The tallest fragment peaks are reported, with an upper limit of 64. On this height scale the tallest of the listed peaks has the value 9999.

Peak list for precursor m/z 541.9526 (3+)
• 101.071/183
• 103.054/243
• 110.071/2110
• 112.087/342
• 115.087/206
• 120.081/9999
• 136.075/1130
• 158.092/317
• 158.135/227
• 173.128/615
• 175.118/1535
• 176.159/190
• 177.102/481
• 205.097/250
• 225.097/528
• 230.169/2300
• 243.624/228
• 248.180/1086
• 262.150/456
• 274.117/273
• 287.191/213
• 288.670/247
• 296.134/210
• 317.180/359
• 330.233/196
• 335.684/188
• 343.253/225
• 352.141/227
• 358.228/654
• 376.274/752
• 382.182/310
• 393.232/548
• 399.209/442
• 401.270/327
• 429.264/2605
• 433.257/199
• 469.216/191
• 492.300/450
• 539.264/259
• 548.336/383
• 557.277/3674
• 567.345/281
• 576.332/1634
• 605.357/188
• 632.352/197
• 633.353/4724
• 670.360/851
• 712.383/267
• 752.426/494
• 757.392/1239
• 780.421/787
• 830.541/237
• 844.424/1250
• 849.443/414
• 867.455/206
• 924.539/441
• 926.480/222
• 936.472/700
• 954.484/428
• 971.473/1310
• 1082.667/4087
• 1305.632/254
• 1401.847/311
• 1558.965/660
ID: [TMT6plex]-GAAFGFSSIASHSR (prob. 99%)
PTMs: a TMT 6/10/11-plex tag on the N-terminus; Molecular formula: C69[13C]4H111N20[15N]O21; Calculated monoisotopic mass: 1622.8368 Da; Bond coverage: 13 of 13; From protein: Proteasome-associated protein ECM29 homolog (NEMVEDRAFT_v1g100515, A7S164); Residues: 1076-1089; Organism: Nematostella vectensis
Interpreted peaks: 175.118 [y1 +R], 262.150 [y2 +S], 399.209 [y3 +H], 243.624 [y4(2+) +S], 557.277 [y5 +A], 670.360 [y6 +I], 335.684 [y6(2+)], 757.392 [y7 +S], 844.424 [y8 +S], 287.191 [b1 +[TMT6plex]-G], 358.228 [b2 +A], 429.264 [b3 +A], 576.332 [b4 +F], 633.353 [b5 +G], 780.421 [b6 +F], 867.455 [b7 +S], 954.484 [b8 +S], 158.092 [y1-17], 382.182 [y3-17], 469.216 [y4-17], 539.264 [y5-18], 849.443 [b7-18], 936.472 [b8-18], 330.233 [a2], 401.270 [a3], 548.336 [a4], 605.357 [a5], 752.426 [a6], 177.102 [int(FG-28)], 205.097 [int(FG)], 225.097 [int(SH)], 296.134 [int(ASH)], 110.071 [Imm-H], 112.087 [Imm-R-17], 120.081 [Imm-F], 230.169 [whole tag]

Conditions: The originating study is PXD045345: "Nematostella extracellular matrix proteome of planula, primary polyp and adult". Derived from Nematostella vectensis. Sample conditions: material: decellularized mesoglea (extracellular matrix). Protease used: trypsin. Spectra from Q Exactive.